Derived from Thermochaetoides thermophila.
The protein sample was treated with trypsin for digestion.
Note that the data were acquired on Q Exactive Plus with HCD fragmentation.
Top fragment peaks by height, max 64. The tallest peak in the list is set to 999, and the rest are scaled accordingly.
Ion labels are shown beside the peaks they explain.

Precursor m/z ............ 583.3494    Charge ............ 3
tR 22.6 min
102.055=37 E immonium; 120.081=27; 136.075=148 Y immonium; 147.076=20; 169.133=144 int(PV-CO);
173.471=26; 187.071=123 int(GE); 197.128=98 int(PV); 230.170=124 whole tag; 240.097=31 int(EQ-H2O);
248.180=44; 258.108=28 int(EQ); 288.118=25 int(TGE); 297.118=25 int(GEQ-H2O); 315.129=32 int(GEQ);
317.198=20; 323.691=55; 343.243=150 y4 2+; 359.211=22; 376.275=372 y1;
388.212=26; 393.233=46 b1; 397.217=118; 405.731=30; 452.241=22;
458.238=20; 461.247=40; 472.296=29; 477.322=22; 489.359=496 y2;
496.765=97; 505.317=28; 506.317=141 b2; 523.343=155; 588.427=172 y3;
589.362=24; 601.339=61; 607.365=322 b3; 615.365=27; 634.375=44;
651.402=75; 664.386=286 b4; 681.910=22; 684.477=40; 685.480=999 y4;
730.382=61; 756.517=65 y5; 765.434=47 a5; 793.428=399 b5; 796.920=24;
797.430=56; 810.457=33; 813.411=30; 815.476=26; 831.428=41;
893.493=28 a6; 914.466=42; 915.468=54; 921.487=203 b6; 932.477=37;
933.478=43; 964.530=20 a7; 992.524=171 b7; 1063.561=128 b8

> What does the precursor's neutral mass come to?
Mass (neutral) 1747.026 Da, computed as (m/z − 1.00728) × 3.

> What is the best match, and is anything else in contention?
  [+229.1629]-YLTGEQAAPVLK[+229.1629] (near certain)

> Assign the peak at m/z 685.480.
Assignment for m/z 685.480: y4, i.e. the last 4 residues (PVLK), charge 1+.